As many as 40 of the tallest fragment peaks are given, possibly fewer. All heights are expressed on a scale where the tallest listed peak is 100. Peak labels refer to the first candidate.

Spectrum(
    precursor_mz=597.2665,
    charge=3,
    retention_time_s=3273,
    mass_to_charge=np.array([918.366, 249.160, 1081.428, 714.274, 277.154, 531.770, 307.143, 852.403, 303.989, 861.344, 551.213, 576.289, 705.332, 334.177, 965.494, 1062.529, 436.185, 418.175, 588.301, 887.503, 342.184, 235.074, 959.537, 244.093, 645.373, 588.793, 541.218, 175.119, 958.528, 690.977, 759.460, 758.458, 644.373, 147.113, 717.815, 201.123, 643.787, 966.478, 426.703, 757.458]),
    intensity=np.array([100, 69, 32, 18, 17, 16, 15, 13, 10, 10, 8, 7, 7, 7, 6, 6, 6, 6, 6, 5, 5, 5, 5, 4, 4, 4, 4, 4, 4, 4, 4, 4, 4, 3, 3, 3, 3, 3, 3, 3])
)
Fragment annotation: -
Ranked matches: none found

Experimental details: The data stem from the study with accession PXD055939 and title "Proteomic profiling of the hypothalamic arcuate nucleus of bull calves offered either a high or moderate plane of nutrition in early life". Sample source (organism): Bos taurus. Recorded for this sample: material: hypothalamic arcuate nucleus. Proteolytic enzyme: trypsin. MS2 spectra: HCD, acquired on Q Exactive HF.